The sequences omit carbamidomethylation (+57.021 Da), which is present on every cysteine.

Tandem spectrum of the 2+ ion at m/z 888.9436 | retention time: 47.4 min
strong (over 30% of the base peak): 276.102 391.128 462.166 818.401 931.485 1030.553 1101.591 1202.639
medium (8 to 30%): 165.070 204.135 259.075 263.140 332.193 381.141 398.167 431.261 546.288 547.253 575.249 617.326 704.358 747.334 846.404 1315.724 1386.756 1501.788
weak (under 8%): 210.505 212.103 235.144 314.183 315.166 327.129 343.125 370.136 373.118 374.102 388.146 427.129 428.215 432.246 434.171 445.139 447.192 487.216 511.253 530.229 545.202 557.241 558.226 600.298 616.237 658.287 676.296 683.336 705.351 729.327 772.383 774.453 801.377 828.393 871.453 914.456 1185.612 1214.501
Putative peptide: M[Oxidation]QDAITAVINSADVQGK
ID confidence: confident, 99%
Other possibilities: nothing close
Mods: oxidation on M1 | Chemical formula: C73H125N21O28S | Monoisotopic mass: 1775.8724 Da | Precursor mass error: +0.2 ppm | Species: Synechocystis sp.
Peak assignments: 204.135 (y2), 332.193 (y3), 431.261 (y4), 546.288 (y5), 617.326 (y6), 704.358 (y7), 818.401 (y8), 931.485 (y9), 1030.553 (y10), 1101.591 (y11), 1202.639 (y12), 1315.724 (y13), 1386.756 (y14), 1501.788 (y15), 276.102 (b2), 391.128 (b3), 462.166 (b4), 575.249 (b5), 676.296 (b6), 747.334 (b7), 846.404 (b8), 314.183 (y3-H2O), 315.166 (y3-NH3), 600.298 (y6-NH3), 801.377 (y8-NH3), 914.456 (y9-NH3), 1185.612 (y12-NH3), 212.103 (b2-CH4SO), 259.075 (b2-NH3), 327.129 (b3-CH4SO), 373.118 (b3-H2O), 374.102 (b3-NH3), 398.167 (b4-CH4SO), 445.139 (b4-NH3), 511.253 (b5-CH4SO), 557.241 (b5-H2O), 558.226 (b5-NH3), 658.287 (b6-H2O), 683.336 (b7-CH4SO), 729.327 (b7-H2O), 828.393 (b8-H2O), 434.171 (a4), 547.253 (a5), 388.146 (NSAD internal), 428.215 (QDAI internal)

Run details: Taxonomy: Synechocystis sp. PCC 6803 substr. GT-I. Digestion was done with trypsin. MS2 spectra: HCD, acquired on Q Exactive HF.